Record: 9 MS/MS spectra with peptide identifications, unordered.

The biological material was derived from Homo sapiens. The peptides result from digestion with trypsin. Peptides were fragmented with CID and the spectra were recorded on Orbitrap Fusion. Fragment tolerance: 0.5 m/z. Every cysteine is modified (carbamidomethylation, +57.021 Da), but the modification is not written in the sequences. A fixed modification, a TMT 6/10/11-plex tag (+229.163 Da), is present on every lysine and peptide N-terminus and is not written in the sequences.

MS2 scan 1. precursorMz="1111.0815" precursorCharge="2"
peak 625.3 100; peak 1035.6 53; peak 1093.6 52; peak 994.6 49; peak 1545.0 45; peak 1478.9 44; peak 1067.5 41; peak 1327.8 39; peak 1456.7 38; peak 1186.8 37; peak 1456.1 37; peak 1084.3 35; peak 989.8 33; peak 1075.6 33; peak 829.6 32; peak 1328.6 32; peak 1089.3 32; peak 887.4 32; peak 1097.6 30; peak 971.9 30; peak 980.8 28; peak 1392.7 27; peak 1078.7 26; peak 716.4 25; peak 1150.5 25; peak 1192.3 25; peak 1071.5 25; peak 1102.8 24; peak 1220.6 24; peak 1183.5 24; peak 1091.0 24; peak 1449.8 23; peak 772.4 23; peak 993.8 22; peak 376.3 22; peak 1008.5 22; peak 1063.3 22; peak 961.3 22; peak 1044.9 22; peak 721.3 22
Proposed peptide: QETQLLEDYVEAIEGVR - probable
Share of listed intensity explained: 17%
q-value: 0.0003
Order not fixed by the main ion series: Q1-Q4, L6-E7, Y9-R17
Annotation: y9+ (1035.6), b8+ (1186.8), b5+ (829.6), y12+ (1392.7), b4+ (716.4), y10+ (1150.5), b7+ (1071.5)

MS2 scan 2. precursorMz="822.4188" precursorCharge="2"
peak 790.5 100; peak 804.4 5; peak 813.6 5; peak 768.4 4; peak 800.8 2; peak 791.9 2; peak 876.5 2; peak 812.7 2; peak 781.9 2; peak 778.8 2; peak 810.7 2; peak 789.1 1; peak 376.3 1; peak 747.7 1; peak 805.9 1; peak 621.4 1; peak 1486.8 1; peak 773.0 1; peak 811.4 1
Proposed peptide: SSGCFPNM(ox)AAK - probable
Share of listed intensity explained: 8%
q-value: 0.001
Order not fixed by the main ion series: S1-F5, P6-K11
Annotation: precursor-H2O++ (813.6), b5+ (768.4), y6+ (876.5)

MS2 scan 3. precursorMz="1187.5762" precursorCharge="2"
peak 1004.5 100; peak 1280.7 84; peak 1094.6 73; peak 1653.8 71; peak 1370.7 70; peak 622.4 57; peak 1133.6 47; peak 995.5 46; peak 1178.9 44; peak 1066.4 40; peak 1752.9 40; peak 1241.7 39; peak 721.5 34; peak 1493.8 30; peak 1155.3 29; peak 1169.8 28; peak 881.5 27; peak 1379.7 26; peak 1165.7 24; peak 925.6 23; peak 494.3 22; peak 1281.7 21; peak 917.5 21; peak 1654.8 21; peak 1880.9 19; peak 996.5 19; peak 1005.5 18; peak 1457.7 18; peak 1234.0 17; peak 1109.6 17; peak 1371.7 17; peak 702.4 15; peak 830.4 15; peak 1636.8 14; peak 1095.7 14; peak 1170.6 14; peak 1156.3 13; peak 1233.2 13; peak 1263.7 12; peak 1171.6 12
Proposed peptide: TYQVCNVFESSQNNWLR - secure
Share of listed intensity explained: 80%
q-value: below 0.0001
Order not fixed by the main ion series: T1-Y2, N13-R17
Annotation: y8+ (1004.5), y10+ (1280.7), b7+ (1094.6), y13+ (1653.8), b9+ (1370.7), b3+ (622.4), y9+ (1133.6), b6+ (995.5), precursor-H2O++ (1178.9), y14+ (1752.9), b8+ (1241.7), b4+ (721.5), y12+ (1493.8), b5+ (881.5), y11+ (1379.7), b2+ (494.3), y10+ 13C (1281.7), y7+ (917.5), y15+ (1880.9), b6+ 13C (996.5), y8+ 13C (1005.5), b10+ (1457.7), b9+ 13C (1371.7), y5+ (702.4), y6+ (830.4), y13-NH3+ (1636.8), b7+ 13C (1095.7), y10-NH3+ (1263.7)

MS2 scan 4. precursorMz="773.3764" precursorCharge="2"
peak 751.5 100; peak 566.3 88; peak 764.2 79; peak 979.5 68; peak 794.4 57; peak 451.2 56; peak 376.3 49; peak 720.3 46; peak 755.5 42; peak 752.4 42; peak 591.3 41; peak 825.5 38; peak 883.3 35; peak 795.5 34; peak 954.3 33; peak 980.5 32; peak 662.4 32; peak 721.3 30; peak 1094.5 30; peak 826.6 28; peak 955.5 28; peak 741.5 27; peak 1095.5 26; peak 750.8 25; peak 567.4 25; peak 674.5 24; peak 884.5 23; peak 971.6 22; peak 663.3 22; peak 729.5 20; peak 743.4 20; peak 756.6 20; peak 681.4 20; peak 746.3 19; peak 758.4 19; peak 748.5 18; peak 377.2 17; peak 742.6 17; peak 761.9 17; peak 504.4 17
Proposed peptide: FQCSECEK - probable
Share of listed intensity explained: 16%
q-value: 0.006
Order not fixed by the main ion series: F1-S4, E5-E7
Annotation: precursor-H2O++ (764.2), y4+ (794.4), y1+ (376.3), y4+ 13C (795.5)

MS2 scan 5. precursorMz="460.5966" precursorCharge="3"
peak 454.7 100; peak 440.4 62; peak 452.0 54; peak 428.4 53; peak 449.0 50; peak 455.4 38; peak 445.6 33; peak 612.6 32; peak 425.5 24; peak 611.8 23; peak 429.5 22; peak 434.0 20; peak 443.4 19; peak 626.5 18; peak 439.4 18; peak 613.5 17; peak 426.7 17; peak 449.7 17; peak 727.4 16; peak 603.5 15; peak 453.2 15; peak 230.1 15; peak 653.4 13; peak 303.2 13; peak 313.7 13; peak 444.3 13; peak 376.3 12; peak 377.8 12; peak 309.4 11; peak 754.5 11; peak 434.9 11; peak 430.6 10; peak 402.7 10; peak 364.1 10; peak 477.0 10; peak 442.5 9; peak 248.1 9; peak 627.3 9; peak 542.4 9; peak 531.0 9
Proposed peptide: VVPQTWHQR - secure
Share of listed intensity explained: 41%
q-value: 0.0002
Order not fixed by the main ion series: V1-V2, P3-Q4
Annotation: precursor-H2O+++ (454.7), y3+ (440.4), y6++ or b2+ (428.4), y4+ (626.5), y5+ (727.4), b8++ (603.5), b4+ (653.4), y2+ (303.2), y4++ (313.7), b5++ (377.8), b5+ (754.5), y5++ (364.1), y7++ (477.0), y4+ 13C (627.3)

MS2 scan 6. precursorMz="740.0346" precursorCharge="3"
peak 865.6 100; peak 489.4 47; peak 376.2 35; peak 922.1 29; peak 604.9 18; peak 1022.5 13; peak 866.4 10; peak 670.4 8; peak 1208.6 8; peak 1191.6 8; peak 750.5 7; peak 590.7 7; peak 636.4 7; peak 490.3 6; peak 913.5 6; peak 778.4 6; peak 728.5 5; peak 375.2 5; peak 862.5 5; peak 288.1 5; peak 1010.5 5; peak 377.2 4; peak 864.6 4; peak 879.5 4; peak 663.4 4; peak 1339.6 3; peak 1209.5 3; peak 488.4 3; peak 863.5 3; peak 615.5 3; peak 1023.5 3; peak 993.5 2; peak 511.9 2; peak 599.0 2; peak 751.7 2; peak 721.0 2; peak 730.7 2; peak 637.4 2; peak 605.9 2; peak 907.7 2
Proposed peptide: CICDPFWMENFIK - secure
Share of listed intensity explained: 82%
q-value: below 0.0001
Order not fixed by the main ion series: C1-C3, P5-F6
Annotation: b11++ (865.6), y2+ (489.4), y1+ (376.2), b12++ (922.1), b7++ (604.9), b6+ (1022.5), b8++ (670.4), b7+ (1208.6), y4+ (750.5), y3+ (636.4), y2+ 13C (490.3), y5-NH3+ (862.5), y6+ (1010.5), y1+ 13C (377.2), y5+ (879.5), b3+ (663.4), b8+ (1339.6), b7+ 13C (1209.5), y5-NH3+ 13C (863.5), b6+ 13C (1023.5), b6++ (511.9), y7++ (599.0), y4+ 13C (751.7), y9++ (721.0), y3+ 13C (637.4)

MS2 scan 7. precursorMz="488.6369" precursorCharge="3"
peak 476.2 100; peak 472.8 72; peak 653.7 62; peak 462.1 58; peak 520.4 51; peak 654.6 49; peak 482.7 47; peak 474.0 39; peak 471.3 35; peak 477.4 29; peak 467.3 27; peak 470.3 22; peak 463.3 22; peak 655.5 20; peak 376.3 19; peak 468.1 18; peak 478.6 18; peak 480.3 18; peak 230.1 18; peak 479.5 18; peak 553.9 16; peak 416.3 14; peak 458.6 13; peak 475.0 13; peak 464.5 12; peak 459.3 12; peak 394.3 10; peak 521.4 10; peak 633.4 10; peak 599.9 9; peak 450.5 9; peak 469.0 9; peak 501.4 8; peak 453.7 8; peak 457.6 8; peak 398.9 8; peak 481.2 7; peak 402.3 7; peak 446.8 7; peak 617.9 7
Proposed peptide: RLGSSTLGSK - probable
Share of listed intensity explained: 29%
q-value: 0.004
Order not fixed by the main ion series: R1-T6
Annotation: b7++ (472.8), y3+ (520.4), precursor-H2O+++ (482.7), a2+ (471.3), y1+ (376.3), b6++ (416.3), y3+ 13C (521.4), y4+ (633.4), b8++ (501.4), y6-H2O++ (402.3)

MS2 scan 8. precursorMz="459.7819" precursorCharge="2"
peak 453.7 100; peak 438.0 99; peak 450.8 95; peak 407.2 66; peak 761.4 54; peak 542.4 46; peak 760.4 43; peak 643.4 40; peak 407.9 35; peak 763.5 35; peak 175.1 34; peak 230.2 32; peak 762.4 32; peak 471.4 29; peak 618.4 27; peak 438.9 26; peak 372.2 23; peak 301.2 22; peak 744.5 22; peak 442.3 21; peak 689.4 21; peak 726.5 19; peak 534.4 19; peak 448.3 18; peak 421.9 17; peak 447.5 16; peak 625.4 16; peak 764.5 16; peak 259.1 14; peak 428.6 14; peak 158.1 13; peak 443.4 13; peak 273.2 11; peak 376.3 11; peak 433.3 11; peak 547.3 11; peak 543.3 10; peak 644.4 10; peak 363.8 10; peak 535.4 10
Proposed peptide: AAVATTR - secure
Share of listed intensity explained: 40%
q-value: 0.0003
Order not fixed by the main ion series: none
Annotation: precursor-H2O++ (450.8), b4+ (542.4), b5+ (643.4), y1+ (175.1), b3+ (471.4), y6+ (618.4), b2+ (372.2), b1+ (301.2), b6+ (744.5), b6-H2O+ (726.5), y4+ (448.3), b5-H2O+ (625.4), y2-NH3+ (259.1), y1-NH3+ (158.1), a1+ (273.2), y5+ (547.3), b4+ 13C (543.3), b5+ 13C (644.4)

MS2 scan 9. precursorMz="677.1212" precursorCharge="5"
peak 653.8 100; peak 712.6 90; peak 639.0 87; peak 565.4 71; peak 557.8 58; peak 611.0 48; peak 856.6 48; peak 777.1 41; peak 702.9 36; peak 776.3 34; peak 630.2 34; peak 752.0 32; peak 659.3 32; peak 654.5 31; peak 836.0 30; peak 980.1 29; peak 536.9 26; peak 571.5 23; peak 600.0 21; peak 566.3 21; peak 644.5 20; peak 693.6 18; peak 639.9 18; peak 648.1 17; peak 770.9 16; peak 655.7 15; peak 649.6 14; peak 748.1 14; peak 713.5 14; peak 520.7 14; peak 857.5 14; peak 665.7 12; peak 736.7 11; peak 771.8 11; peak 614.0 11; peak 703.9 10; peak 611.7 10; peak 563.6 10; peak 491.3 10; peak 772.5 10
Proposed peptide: TWHPEHFFCAQCGAFFGPEGFHEK - probable
Share of listed intensity explained: 59%
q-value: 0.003
Order not fixed by the main ion series: T1-H3, P4-Q11, P18-K24
Annotation: b14+++ (653.8), y10++ (712.6), y9++ (639.0), b12+++ (611.0), y13++ (856.6), b15+++ (702.9), y12++ (776.3), b13+++ (630.2), b16+++ (752.0), b3+ (654.5), b11++ (836.0), b14++ (980.1), y7++ (536.9), y13+++ (571.5), b17+++ (770.9), y11++ (748.1)